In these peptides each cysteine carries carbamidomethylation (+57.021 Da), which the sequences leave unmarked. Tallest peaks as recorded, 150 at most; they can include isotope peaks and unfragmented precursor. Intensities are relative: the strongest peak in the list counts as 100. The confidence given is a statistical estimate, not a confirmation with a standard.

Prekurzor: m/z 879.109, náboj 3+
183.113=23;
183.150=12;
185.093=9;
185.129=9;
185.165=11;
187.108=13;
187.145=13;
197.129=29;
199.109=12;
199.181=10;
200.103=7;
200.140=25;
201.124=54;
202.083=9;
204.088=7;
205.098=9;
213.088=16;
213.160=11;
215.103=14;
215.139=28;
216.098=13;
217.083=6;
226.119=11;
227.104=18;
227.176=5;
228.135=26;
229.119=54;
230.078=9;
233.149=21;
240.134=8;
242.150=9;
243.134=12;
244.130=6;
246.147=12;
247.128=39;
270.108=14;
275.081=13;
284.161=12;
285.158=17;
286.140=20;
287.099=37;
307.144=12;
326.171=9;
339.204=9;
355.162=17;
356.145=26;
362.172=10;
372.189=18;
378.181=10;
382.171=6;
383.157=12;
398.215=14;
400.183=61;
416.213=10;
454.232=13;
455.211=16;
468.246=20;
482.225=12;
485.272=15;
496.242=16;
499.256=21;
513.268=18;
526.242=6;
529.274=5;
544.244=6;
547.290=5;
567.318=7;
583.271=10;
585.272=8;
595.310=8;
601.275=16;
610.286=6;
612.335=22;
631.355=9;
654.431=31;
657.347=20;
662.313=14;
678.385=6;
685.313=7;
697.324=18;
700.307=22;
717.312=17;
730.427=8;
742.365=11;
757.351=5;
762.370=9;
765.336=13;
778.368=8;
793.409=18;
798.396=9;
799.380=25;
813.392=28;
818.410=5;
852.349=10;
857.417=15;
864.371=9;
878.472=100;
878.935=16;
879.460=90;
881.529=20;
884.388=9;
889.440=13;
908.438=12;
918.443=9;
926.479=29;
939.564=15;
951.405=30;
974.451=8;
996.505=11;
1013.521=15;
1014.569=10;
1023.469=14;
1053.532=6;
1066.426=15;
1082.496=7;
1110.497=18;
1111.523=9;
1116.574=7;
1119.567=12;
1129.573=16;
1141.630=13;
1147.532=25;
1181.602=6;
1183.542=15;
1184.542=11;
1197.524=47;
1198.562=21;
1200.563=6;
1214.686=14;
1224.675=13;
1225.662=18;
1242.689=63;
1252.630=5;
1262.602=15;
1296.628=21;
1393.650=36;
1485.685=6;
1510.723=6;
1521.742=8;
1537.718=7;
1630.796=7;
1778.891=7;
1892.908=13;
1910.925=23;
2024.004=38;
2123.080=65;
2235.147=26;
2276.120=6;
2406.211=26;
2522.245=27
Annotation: 201.12 a2, 229.12 b2, 247.13 y2, 284.16 int(PVS), 285.16 int(GNL), 286.14 b3, 287.10 int(DGN), 362.17 int(PYT), 372.19 a4, 382.17 b4-H2O, 383.16 b4-NH3, 400.18 b4, 485.27 a5, 496.24 b5-NH3, 513.27 b5, 595.31 b6-NH3, 612.34 b6, 678.39 y6, 697.32 y13 2+, 793.41 y7, 881.53 b8, 908.44 y8, 1023.47 y9, 1053.53 y19-NH3 2+, 1110.50 y10, 1141.63 b10, 1197.52 y11, 1214.69 a11, 1224.68 b11-H2O, 1225.66 b11-NH3, 1242.69 b11, 1252.63 b23 2+, 1393.65 y13, 1892.91 y17-H2O, 1910.93 y17, 2024.00 y18, 2123.08 y19, 2522.25 y23
ID: IDGNLVIRPYTPVSSDDDKGFVDL
Estimated confidence: 99%
Modified residues: none | Calculated mass: 2634.3177 Da | Matched intensity: 36% | Taxon: Mus musculus | Order taken from the database: P9-Y10, P12-V13, K19-V22

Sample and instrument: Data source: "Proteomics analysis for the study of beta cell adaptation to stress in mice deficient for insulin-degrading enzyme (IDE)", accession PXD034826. Taxon: Mus musculus. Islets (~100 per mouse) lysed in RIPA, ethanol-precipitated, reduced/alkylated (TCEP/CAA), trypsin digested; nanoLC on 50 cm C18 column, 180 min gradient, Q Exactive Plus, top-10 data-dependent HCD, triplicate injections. Sample details: strain: NOD; material: pancreatic islets. The peptides result from digestion with trypsin. Note that fragments of known charge are reported as if singly charged.